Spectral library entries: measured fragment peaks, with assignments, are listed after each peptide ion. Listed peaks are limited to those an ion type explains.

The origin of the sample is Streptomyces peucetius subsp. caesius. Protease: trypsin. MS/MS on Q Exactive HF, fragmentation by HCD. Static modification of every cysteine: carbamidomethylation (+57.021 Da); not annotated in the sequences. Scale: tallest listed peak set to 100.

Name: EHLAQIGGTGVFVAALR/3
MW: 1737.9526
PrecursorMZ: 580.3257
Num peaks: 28
120.081 71 immonium F
143.118 17 internal-IG-CO
157.133 17 internal-LA-CO
158.092 8 y1-NH3
159.076 8 internal-GT
171.113 11 internal-IG
175.119 42 y1
185.128 20 internal-LA
219.150 43 internal-VF-CO
242.150 10 internal-QI
247.144 42 internal-VF
249.098 15 b2-H2O
267.108 26 b2
318.182 29 internal-FVA
359.240 18 y3
362.183 9 b3-H2O
380.192 19 b3
430.278 77 y4
433.222 10 b4-H2O
451.234 10 b4
529.346 57 y5
561.276 11 b5-H2O
674.367 9 b6-H2O
676.415 100 y6
692.367 18 b6
775.477 15 y7
832.492 22 y8
964.484 16 b10
Est. probability: 99%

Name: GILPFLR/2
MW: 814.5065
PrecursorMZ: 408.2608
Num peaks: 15
70.066 20 immonium P
86.097 100 immonium L/I
120.080 4 immonium F
143.118 71 a2
171.113 40 b2
175.119 18 y1
217.133 7 internal-PF-CO
245.128 8 internal-PF
266.666 40 y4^2+
288.203 6 y2
358.214 5 internal-LPF
435.274 17 y3
515.297 6 y4-NH3
532.325 64 y4
645.408 9 y5
Est. probability: 90%
Also possible: GLLPFLR 10%

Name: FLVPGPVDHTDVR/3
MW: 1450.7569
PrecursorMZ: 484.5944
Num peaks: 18
110.072 6 immonium H
120.081 100 immonium F
127.087 6 internal-PG-CO
155.082 11 internal-PG
169.134 12 internal-VP-CO
175.119 17 y1
197.128 4 internal-VP
233.165 60 a2
261.160 39 b2
274.188 72 y2
466.228 5 internal-PGPVD
469.739 10 y8^2+
490.263 5 y4
498.250 8 y9^2+
546.776 10 y10^2+
627.322 14 y5
841.418 4 y7
995.492 7 y9
Est. probability: 99%